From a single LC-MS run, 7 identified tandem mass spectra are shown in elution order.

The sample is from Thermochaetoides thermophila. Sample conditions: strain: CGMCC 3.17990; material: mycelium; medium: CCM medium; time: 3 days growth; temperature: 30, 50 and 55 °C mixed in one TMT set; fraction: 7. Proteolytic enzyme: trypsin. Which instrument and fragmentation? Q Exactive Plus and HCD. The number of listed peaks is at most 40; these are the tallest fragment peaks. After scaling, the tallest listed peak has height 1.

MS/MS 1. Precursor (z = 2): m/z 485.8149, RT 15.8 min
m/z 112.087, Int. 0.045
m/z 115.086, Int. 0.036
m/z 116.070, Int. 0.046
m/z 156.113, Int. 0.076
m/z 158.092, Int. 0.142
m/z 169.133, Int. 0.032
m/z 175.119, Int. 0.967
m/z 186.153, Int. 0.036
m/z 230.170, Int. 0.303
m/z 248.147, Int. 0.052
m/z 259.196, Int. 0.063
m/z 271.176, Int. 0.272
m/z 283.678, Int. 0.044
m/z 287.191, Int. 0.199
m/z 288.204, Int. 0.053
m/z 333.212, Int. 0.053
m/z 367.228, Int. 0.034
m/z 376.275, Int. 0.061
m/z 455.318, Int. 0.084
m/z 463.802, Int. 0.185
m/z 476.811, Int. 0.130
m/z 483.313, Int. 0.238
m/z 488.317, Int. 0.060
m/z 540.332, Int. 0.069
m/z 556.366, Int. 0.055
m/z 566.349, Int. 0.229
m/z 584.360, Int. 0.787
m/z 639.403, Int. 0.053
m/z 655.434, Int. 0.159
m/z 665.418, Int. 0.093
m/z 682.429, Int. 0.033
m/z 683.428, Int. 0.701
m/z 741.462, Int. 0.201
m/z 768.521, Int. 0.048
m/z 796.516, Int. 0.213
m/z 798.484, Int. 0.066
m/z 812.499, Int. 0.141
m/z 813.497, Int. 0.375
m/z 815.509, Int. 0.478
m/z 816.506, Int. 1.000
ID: [TMT6plex]-GPVTVLR
Chance of being right: 99%
Precursor mass error: -2.2 ppm
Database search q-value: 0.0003
Species: Chaetomium thermophilum
Precursor neutral mass: 969.615 Da
Fragment assignments:
112.087: imm R-NH3
158.092: y1-NH3
175.119: y1
230.170: cleaved tag
259.196: a1
271.176: y2-NH3
287.191: b1
288.204: y2
455.318: a3
476.811: prec-H2O^2
483.313: b3
488.317: y4
556.366: a4
566.349: b4-H2O
584.360: b4
655.434: a5
665.418: b5-H2O
683.428: b5
768.521: a6
796.516: b6

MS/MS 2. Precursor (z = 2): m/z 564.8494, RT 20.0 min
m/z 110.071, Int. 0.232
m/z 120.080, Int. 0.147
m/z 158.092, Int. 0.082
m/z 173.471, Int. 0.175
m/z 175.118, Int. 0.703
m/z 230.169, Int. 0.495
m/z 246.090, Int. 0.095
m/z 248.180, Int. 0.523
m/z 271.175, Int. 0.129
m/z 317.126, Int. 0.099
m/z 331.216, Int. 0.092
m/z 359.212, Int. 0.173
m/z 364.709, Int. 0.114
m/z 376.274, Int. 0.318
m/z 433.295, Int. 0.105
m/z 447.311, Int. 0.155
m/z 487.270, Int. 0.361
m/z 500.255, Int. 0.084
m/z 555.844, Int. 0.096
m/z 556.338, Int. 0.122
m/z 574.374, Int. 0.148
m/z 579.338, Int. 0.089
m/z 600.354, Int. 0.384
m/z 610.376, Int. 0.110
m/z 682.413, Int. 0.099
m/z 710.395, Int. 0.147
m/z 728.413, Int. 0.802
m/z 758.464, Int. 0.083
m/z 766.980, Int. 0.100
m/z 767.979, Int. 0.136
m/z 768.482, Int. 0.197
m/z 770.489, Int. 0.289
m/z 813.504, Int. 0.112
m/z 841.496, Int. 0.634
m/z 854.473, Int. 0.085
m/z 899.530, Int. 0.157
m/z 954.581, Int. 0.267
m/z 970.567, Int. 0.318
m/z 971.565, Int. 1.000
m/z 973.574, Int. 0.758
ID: [TMT6plex]-EQIQLLR
Chance of being right: 99%
Precursor mass error: -2.0 ppm
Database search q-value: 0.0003
Species: Chaetomium thermophilum
Precursor neutral mass: 1127.684 Da
Fragment assignments:
158.092: y1-NH3
175.118: y1
230.169: cleaved tag
271.175: y2-NH3
331.216: a1
359.212: b1
487.270: b2
555.844: prec-H2O^2
556.338: prec-NH3^2
600.354: b3
728.413: b4
770.489: y6
813.504: a5
841.496: b5
954.581: b6

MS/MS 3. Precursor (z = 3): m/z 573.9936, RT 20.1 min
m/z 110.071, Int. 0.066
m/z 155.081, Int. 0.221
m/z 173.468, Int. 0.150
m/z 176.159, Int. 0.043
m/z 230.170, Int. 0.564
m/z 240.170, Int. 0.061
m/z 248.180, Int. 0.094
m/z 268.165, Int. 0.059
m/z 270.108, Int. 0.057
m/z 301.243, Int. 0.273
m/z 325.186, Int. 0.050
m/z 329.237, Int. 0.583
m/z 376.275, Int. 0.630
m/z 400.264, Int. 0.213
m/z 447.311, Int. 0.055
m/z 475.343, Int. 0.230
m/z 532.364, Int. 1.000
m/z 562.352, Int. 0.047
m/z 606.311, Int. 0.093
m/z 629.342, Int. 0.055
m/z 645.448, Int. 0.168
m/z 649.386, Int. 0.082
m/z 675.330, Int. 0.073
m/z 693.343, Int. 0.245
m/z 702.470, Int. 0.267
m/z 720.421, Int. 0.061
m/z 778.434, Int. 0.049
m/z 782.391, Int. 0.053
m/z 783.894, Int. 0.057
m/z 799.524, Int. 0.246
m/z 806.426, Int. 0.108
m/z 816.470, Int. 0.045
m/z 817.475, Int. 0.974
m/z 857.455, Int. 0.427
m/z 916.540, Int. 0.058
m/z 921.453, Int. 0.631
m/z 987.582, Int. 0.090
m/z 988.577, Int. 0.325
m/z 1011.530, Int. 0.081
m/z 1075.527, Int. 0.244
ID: [TMT6plex]-AM[Oxidation]TGSLDPGLGVK[TMT6plex]
Chance of being right: 99%
Precursor mass error: -3.1 ppm
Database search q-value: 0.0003
Species: Chaetomium thermophilum
Precursor neutral mass: 1718.959 Da
Fragment assignments:
155.081: int(PG)
230.170: cleaved tag
268.165: int(PGL)
270.108: int(DPG)
325.186: int(PGLG)
376.275: y1
400.264: y6^2
475.343: y2
532.364: y3
606.311: b4
629.342: b5-CH4SO
645.448: y4
675.330: b5-H2O
693.343: b5
702.470: y5
778.434: a6
799.524: y6
806.426: b6
857.455: b7-CH4SO
921.453: b7
1011.530: b9-CH4SO
1075.527: b9

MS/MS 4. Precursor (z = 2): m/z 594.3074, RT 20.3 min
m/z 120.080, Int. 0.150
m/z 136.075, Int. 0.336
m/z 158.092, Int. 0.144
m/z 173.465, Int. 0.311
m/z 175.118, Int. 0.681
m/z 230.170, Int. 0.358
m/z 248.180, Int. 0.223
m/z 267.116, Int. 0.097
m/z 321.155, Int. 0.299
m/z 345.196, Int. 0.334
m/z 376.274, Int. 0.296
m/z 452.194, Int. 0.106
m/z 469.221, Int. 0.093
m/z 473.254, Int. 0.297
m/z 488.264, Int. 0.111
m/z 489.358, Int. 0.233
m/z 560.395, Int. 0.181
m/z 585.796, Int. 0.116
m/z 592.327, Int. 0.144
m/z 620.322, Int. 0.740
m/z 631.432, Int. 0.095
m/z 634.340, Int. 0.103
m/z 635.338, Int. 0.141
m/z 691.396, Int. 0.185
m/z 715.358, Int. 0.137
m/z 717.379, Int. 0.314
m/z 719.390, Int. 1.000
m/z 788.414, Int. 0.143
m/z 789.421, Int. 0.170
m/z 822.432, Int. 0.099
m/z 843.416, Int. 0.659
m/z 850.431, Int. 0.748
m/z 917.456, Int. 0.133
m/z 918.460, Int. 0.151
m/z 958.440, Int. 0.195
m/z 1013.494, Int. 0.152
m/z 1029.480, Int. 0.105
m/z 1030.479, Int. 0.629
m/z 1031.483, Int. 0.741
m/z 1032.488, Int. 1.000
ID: [TMT6plex]-DQFVMYR
Chance of being right: 99%
Precursor mass error: -0.4 ppm
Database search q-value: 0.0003
Species: Chaetomium thermophilum
Precursor neutral mass: 1186.600 Da
Fragment assignments:
120.080: imm F
136.075: imm Y
158.092: y1-NH3
175.118: y1
230.170: cleaved tag
321.155: y2-NH3
345.196: b1
452.194: y3-NH3
469.221: y3
473.254: b2
585.796: prec-NH3^2
592.327: a3
620.322: b3
691.396: a4
715.358: y5
719.390: b4
822.432: a5
843.416: y6
850.431: b5
1013.494: b6
Apparently also in the isolation window: [TMT6plex]-VMAGEAEETAAIK[TMT6plex] [z=3] - y1 376.274, y2 489.358, y3 560.395, y4 631.432, b5 717.379, b6 788.414, b7 917.456

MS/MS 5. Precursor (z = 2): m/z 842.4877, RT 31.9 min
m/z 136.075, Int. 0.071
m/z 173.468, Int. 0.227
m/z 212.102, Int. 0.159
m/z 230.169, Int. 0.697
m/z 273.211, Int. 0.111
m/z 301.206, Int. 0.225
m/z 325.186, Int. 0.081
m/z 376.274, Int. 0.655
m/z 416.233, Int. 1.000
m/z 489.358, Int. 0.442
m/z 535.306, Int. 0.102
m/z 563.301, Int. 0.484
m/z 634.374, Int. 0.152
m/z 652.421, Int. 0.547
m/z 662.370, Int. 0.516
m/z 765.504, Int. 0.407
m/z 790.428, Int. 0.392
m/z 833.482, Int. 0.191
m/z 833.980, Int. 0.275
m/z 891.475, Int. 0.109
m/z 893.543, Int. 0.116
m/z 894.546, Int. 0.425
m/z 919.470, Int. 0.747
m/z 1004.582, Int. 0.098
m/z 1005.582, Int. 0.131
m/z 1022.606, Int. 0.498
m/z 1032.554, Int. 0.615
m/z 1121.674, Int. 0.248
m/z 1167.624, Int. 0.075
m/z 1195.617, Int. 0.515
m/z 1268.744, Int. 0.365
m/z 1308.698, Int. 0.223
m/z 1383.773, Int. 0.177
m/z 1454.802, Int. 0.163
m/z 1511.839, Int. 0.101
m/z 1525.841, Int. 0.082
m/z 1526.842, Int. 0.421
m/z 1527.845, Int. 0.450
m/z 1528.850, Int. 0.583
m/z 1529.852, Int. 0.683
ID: [TMT6plex]-ADFVQELYLK[TMT6plex]
Chance of being right: 99%
Precursor mass error: -2.4 ppm
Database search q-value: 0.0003
Species: Chaetomium thermophilum
Precursor neutral mass: 1682.961 Da
Fragment assignments:
136.075: imm Y
230.169: cleaved tag
273.211: a1
301.206: b1
376.274: y1
416.233: b2
489.358: y2
535.306: a3
563.301: b3
634.374: a4
652.421: y3
662.370: b4
765.504: y4
790.428: b5
833.482: prec-H2O^2
833.980: prec-NH3^2
891.475: a6
894.546: y5
919.470: b6
1005.582: y6-NH3
1022.606: y6
1032.554: b7
1121.674: y7
1167.624: a8
1195.617: b8
1268.744: y8
1308.698: b9
1383.773: y9

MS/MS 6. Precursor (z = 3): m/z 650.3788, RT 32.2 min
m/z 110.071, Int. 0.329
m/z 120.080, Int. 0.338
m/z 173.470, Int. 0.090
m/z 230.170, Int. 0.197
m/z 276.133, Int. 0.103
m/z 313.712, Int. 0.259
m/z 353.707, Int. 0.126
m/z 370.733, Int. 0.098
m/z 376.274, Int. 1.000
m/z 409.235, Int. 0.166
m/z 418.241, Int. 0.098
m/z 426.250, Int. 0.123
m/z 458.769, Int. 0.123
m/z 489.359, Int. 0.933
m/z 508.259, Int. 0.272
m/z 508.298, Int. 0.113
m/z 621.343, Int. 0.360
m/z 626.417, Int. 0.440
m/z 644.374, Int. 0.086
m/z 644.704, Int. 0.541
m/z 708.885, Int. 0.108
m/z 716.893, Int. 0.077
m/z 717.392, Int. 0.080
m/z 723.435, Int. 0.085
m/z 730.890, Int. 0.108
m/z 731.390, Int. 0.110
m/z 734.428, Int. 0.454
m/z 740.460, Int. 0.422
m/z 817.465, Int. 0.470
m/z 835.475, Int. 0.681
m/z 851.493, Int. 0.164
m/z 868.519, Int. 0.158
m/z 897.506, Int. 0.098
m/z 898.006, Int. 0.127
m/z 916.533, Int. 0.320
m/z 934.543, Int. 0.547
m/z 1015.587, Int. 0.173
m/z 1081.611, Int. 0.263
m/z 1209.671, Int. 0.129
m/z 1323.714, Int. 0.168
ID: [TMT6plex]-YDILTVFQNHIK[TMT6plex]
Chance of being right: 99%
Precursor mass error: -2.2 ppm
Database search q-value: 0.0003
Species: Chaetomium thermophilum
Precursor neutral mass: 1948.115 Da
Fragment assignments:
110.071: imm H
120.080: imm F
230.170: cleaved tag
276.133: int(FQ)
313.712: y3^2
370.733: y4^2
376.274: y1
426.250: y5-NH3^2
489.359: y2
508.259: b2
508.298: y6^2
621.343: b3
626.417: y3
644.374: prec-H2O^3
644.704: prec-NH3^3
723.435: y4-NH3
730.890: b10^2
731.390: b10^2 iso1
734.428: b4
740.460: y4
817.465: b5-H2O
835.475: b5
851.493: y5-NH3
868.519: y5
916.533: b6-H2O
934.543: b6
1015.587: y6
1081.611: b7
1209.671: b8
1323.714: b9

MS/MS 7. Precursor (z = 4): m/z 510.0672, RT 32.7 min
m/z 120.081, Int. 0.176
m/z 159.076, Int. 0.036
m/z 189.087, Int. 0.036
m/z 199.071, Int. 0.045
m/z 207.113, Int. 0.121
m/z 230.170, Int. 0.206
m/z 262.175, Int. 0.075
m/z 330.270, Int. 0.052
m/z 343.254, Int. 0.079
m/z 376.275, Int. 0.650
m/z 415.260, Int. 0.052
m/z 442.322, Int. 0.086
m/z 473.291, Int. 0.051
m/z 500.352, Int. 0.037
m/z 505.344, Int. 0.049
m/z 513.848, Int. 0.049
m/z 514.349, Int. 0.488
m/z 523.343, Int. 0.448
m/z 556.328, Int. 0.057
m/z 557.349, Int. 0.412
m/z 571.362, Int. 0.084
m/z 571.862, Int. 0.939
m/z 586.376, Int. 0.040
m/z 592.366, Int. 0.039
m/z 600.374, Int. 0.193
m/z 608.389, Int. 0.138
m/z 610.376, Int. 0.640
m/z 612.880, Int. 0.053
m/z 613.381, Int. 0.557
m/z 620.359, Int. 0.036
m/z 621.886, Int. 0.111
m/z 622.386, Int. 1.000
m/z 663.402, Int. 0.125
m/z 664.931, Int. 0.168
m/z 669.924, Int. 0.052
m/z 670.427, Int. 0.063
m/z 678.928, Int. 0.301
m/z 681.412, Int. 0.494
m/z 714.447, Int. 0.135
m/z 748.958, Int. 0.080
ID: [TMT6plex]-LVDLK[TMT6plex]DTIASFK[TMT6plex]
Chance of being right: 99%
Precursor mass error: -4.6 ppm
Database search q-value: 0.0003
Species: Chaetomium thermophilum
Precursor neutral mass: 2036.240 Da
Fragment assignments:
120.081: imm F
159.076: int(AS)
230.170: cleaved tag
262.175: y2^2
343.254: b1
376.275: y1
442.322: b2
473.291: int(K[TMT6plex]D)
505.344: b5-H2O^2
514.349: b5^2
523.343: y2
557.349: b3
571.862: b6^2
586.376: int(DLK[TMT6plex])
592.366: y3-H2O
610.376: y3
613.381: b7-H2O^2
622.386: b7^2
663.402: y4-H2O
669.924: b8-H2O^2
670.427: b4
678.928: b8^2
681.412: y4
714.447: b9^2
748.958: b10-H2O^2